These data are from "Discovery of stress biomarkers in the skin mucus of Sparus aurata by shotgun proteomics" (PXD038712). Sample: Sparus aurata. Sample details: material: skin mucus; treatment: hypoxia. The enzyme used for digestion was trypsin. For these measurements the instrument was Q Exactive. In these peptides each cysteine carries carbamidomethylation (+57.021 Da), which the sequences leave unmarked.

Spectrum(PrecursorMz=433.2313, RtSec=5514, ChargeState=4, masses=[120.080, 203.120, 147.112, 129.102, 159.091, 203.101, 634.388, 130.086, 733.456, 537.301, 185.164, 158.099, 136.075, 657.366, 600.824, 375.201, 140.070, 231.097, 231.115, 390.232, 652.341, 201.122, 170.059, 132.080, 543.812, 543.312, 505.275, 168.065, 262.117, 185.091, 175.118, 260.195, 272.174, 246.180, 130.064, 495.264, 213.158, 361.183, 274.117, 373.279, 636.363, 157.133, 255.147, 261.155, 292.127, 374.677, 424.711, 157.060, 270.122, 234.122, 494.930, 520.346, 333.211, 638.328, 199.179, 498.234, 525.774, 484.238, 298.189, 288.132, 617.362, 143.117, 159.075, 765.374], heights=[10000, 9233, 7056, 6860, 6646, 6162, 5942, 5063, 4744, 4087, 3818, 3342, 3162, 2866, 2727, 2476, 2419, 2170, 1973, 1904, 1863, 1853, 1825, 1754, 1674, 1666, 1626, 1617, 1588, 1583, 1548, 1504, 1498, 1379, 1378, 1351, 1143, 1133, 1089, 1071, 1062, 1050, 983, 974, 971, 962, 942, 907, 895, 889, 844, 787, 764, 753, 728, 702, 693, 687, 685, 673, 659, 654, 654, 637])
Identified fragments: {"120.080": "F immonium", "129.102": "y1-H2O+", "130.086": "y1-NH3+", "147.112": "y1+", "159.091": "W immonium", "203.101": "a2+", "231.097": "b2+", "246.180": "y2+", "274.117": "internal FGS-H2O", "292.127": "internal FGS", "333.211": "y3+", "390.232": "y4+", "498.234": "b8++", "537.301": "y5+", "543.312": "y10++", "543.812": "y10++ 13C", "600.824": "y11++", "636.363": "y6+", "657.366": "y12++"}
Best match: TEWLDGRHVVFGSVK
Confidence: 0.99
Competing matches: -
PTMs: none | Calculated monoisotopic mass: 1728.8948 Da | Precursor error: +0.8 ppm | Explained intensity: 46% | Bonds covered: 11 of 14 | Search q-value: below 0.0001 | Observed mass: 1728.896 Da